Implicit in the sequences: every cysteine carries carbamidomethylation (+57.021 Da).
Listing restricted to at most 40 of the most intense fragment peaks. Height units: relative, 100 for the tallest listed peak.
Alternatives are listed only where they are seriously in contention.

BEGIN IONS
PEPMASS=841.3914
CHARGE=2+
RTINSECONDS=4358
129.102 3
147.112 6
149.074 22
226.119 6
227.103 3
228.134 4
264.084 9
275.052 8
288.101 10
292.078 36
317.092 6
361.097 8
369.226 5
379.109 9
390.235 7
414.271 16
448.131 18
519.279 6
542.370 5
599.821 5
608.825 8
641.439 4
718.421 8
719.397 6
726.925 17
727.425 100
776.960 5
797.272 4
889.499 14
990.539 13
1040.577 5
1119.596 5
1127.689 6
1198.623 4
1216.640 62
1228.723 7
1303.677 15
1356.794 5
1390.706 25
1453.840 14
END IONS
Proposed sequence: MCSSPETGLSLETAAK
Probability: 99%
Close rivals: none
PTMs: only the fixed ones
Chemical formula: C68H116N18O27S2
Error: -1.0 ppm
Intensity explained: 51%
Backbone bonds with an ion: 10 of 15
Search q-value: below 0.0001
Taxon: Escherichia coli
Neutral mass: 1680.768 Da
Identified fragments: y1-H2O+ = 129.10; y1+ = 147.11; int(PE) = 227.10; a2+ = 264.08; b2+ = 292.08; b3-H2O+ = 361.10; b3+ = 379.11; y4+ = 390.24; b4-H2O+ = 448.13; y5+ = 519.28; y12-H2O++ = 599.82; y12++ = 608.83; y7+ = 719.40; y9+ = 889.50; y10+ = 990.54; y11+ = 1119.60; y12-H2O+ = 1198.62; y12+ = 1216.64; y13+ = 1303.68; y14+ = 1390.71

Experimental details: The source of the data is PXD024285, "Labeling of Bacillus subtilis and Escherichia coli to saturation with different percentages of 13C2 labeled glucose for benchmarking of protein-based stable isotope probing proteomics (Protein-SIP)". Species in the dataset: Escherichia coli and Bacillus subtilis subsp. subtilis 6051-HGW. Conditions of this sample: strain: K12; material: cells; medium: M9 minimal medium with glucose; treatment: glucose-2-13C labeling; dose: 0% 13C2 glucose (natural abundance). The peptides result from digestion with trypsin. Setup: Q Exactive Plus, HCD.